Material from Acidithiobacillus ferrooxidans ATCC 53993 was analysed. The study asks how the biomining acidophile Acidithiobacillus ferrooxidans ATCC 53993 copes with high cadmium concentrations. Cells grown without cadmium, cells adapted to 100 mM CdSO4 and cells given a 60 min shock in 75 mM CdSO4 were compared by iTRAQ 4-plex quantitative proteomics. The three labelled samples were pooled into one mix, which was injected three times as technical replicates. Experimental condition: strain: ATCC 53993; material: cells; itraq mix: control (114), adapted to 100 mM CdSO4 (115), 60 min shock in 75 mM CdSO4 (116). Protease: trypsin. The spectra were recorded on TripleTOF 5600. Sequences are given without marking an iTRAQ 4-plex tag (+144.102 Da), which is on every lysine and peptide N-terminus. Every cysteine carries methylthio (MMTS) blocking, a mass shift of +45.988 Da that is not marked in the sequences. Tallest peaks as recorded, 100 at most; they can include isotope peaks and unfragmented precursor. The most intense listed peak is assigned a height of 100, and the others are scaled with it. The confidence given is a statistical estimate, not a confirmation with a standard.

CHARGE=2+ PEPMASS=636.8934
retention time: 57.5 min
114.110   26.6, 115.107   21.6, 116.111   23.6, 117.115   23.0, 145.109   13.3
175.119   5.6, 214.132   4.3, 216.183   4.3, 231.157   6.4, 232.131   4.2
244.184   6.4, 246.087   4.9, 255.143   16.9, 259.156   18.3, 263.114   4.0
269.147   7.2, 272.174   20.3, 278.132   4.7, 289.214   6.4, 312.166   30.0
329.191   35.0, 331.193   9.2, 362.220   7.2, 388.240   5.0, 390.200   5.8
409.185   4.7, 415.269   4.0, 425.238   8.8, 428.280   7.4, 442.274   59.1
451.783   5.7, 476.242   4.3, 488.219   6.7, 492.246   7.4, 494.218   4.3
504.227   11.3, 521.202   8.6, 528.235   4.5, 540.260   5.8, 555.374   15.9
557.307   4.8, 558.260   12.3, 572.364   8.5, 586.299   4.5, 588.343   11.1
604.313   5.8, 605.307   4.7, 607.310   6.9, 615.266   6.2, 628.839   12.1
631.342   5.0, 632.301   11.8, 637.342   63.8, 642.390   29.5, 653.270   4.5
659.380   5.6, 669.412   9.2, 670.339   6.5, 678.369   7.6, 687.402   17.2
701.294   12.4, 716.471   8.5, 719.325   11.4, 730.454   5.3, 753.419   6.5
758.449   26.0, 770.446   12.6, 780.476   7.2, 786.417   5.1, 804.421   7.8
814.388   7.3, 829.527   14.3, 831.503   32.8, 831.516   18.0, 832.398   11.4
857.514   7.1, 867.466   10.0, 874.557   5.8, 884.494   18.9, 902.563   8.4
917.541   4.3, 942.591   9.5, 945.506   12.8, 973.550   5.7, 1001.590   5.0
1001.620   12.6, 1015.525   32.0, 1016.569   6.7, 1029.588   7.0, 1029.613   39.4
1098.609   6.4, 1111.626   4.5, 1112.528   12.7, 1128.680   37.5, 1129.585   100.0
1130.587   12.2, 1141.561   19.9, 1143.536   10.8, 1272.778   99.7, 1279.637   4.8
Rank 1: VSIKDAVPR (0.99)
Bonds covered: 7 of 8 | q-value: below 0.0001 | Protein: Large ribosomal subunit protein uL14 (rplN, B5ELY9) | Residues: 41-49 | Residues whose order the peaks leave open: I3-K4
Ions assigned: 442.274 is y4; 1029.613 is y8; 114.110 is reporter; 116.111 is reporter; 117.115 is reporter; 115.107 is reporter; 272.174 is y2; 831.516 is b5; 255.143 is y2-NH3; 145.109 is intact tag; 1001.620 is b7; 942.591 is y7; 902.563 is b6; 874.557 is a6; 451.783 is b6++; 175.119 is y1; 557.307 is y5; 216.183 is a1